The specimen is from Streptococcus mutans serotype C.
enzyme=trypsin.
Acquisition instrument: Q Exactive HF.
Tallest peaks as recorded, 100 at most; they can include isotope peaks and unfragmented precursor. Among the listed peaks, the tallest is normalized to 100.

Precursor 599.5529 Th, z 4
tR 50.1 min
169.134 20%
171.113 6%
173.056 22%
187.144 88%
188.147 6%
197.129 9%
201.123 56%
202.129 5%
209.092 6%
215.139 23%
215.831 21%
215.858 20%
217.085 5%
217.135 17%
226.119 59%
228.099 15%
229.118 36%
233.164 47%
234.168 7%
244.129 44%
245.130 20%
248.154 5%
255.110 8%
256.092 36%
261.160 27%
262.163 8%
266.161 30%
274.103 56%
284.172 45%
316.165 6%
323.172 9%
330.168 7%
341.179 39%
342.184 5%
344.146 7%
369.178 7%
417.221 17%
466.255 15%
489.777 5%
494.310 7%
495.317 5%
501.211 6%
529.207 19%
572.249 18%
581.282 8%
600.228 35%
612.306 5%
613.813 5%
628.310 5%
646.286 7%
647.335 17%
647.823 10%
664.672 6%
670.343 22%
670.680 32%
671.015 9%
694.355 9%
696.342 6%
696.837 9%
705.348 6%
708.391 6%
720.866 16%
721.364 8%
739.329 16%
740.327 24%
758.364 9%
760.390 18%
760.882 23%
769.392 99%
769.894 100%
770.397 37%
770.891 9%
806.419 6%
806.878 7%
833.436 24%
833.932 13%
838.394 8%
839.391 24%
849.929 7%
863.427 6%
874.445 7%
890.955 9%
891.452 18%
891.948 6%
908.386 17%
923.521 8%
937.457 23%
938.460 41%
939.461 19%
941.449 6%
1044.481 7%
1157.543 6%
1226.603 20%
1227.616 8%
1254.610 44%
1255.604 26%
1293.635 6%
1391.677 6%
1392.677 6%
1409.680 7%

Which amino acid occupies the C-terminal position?
It is lysine (K).

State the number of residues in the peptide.
Number of residues: 21.

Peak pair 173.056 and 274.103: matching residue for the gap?
The spacing of 101.047 matches threonine (T), whose residue mass is 101.048.

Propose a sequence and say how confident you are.
- GDTIDLDKPFAEDAERQPIHK	near certain, 99%

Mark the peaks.
b2 173.056
b3-H2O 256.092
y2-H2O 266.161
b3 274.103
y2 284.172
internal PFA 316.165
internal DTI 330.168
internal DLD 344.146
b4-H2O 369.178
y8 2+ 489.777
y4 494.310
y11 2+ 647.335
y17 3+ 670.343
y17 3+ isotope 670.680
y17 3+ 2nd isotope 671.015
y12 2+ 720.866
y12 2+ isotope 721.364
y13-H2O 2+ 760.390
y13-NH3 2+ 760.882
y13 2+ 769.392
y13 2+ isotope 769.894
y13 2+ 2nd isotope 770.397
y14 2+ 833.436
y14 2+ isotope 833.932
y15 2+ 890.955
y15 2+ isotope 891.452
y15 2+ 2nd isotope 891.948
b9-H2O 937.457
b9-NH3 938.460
b9-NH3 isotope 939.461

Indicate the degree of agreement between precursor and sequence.
Calculation gives m/z 599.5527, hence an error of +0.4 ppm.